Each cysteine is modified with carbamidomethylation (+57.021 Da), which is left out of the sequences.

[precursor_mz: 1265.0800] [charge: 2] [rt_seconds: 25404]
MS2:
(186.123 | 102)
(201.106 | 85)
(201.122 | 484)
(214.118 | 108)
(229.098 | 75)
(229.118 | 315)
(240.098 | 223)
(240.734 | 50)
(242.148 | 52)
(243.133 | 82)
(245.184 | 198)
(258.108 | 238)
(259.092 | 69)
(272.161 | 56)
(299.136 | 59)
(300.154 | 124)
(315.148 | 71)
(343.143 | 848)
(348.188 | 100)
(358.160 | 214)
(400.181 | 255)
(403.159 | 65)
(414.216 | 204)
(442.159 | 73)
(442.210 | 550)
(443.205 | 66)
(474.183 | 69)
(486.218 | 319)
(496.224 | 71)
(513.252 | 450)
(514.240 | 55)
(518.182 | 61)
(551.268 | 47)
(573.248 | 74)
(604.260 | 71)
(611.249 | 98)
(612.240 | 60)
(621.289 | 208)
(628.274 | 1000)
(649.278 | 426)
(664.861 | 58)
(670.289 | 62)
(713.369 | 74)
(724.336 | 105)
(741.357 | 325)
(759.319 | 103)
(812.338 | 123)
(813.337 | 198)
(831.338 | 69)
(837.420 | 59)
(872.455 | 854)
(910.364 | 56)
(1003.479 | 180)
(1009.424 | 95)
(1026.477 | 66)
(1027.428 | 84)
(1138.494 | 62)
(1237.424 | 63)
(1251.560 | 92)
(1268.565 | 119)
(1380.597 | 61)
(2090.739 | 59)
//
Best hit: DIEQYYNTQIEEMPMNVADLI, probability 0.99
PTMs: none
Chemical formula: C110H169N25O39S2
Calculated mass: 2528.1451 Da
Cleavages seen: 10 of 20
Protein match: RNA helicase (TRIADDRAFT_38231, B3S7L7)
Residues the ladder does not order: D1-I2, N7-T8, Q9-I10, P14-D19
Explained peaks: 201.12: a(2); 229.12: b(2); 245.18: y(2); 300.15: int. ADL; 343.14: int. PMN; 358.16: b(3); 400.18: int. NVAD; 442.21: int. PMNV; 474.18: int. MPMN; 486.22: b(4); 628.27: int. PMNVAD; 649.28: b(5); 812.34: b(6); 872.46: y(8); 1003.48: y(9); 1009.42: b(8)-H2O; 1027.43: b(8); 1251.56: b(10)-NH3; 1268.57: b(10); 1380.60: b(11)-NH3

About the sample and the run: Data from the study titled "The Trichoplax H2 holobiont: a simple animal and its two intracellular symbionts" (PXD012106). Species sampled: Trichoplax sp. H2. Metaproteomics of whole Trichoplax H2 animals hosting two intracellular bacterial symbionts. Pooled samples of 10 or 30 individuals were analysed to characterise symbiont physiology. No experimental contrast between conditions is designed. Digestion of the proteins employed trypsin. Instrument used: Q Exactive. Fragmentation used: HCD.